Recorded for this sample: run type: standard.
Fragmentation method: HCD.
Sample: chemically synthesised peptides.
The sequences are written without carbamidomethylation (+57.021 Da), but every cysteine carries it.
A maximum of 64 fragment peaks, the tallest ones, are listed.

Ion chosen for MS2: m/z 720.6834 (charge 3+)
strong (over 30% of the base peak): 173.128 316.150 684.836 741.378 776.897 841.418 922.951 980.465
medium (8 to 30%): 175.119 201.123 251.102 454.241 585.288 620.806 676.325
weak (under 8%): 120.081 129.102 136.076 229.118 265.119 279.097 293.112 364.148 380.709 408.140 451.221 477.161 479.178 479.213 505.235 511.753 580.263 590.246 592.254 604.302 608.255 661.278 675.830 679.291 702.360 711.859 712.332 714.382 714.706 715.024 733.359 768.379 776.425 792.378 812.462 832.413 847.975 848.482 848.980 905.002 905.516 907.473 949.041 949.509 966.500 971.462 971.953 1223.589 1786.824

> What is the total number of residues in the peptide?
It has 19 residues.

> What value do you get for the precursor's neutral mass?
2159.028 Da, calculated as (m/z − 1.00728) × 3.

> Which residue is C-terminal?
R, arginine.

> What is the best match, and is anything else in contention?
SLDYEALQAFDFRVGASDR (high)

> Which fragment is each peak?
175.119 = y1; 505.235 = y5; 604.302 = y6; 380.709 = y7^2; 907.473 = y8; 454.241 = y8^2; 511.753 = y9^2; 585.288 = y10^2; 620.806 = y11^2; 684.836 = y12^2; 741.378 = y13^2; 776.897 = y14^2; 841.418 = y15^2; 922.951 = y16^2; 980.465 = y17^2; 201.123 = b2; 316.150 = b3; 479.213 = b4; 608.255 = b5; 679.291 = b6; 792.378 = b7; 1223.589 = y11-NH3; 675.830 = y12-H2O^2; 676.325 = y12-NH3^2; 768.379 = y14-NH3^2; 832.413 = y15-H2O^2; 971.462 = y17-H2O^2; 971.953 = y17-NH3^2; 590.246 = b5-H2O; 661.278 = b6-H2O; 173.128 = a2; 451.221 = a4; 580.263 = a5; 229.118 = int(LD); 251.102 = int(DY-CO); 265.119 = int(YE-CO); 279.097 = int(DY); 293.112 = int(YE); 364.148 = int(YEA); 408.140 = int(DYE); 479.178 = int(DYEA); 120.081 = imm. F; 136.076 = imm. Y

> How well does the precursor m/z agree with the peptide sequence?
m/z (calc) = 720.6834; error = 0.0 ppm.

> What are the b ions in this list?
b2, b3, b4, b5, b6 and b7.